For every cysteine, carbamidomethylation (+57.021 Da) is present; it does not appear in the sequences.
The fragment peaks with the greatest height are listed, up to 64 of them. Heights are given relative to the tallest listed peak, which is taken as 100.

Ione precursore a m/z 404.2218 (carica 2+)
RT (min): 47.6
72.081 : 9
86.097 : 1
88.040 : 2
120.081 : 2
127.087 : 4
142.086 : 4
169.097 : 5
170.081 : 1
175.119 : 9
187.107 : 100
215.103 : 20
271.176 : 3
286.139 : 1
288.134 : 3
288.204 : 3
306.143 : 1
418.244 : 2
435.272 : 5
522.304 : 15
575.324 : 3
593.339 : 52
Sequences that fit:
#1 DVASFLR (confidence 99%)
Mods: none
Monoisotopic mass: 806.4287 Da
Explained intensity: 94%
Bonds covered: 5 of 6
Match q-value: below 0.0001
Protein: RNA helicase (SMACR_04342, A0A8S9A3V3)
Residues: 710-716
Protein's organism: Sordaria macrospora
Observed mass: 806.429 Da
Order not shown by the fragments: D1-V2
Fragment ions: a2 187.107, y5 593.339, b2 215.103, y4 522.304, imm. V 72.081, y1 175.119, y3 435.272, y5-H2O 575.324, y2 288.204, y2-NH3 271.176, internal ASF-H2O 288.134, imm. F 120.081, a1 88.040, y3-NH3 418.244, internal ASF 306.143, b3 286.139, imm. L/I 86.097

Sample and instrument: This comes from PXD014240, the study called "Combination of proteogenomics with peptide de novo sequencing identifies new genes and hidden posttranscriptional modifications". Material from Sordaria macrospora was analysed. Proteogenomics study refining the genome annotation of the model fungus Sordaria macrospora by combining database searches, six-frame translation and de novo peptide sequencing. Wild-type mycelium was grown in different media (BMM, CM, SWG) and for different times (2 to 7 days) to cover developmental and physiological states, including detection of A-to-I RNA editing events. Experimental condition: strain: R19027 (wild type); genotype: wild type; genome: PRJNA391581; material: mycelium; time: 7 days; medium: BMM liquid medium; method: trypsin digestion, pH 8. Digested with trypsin.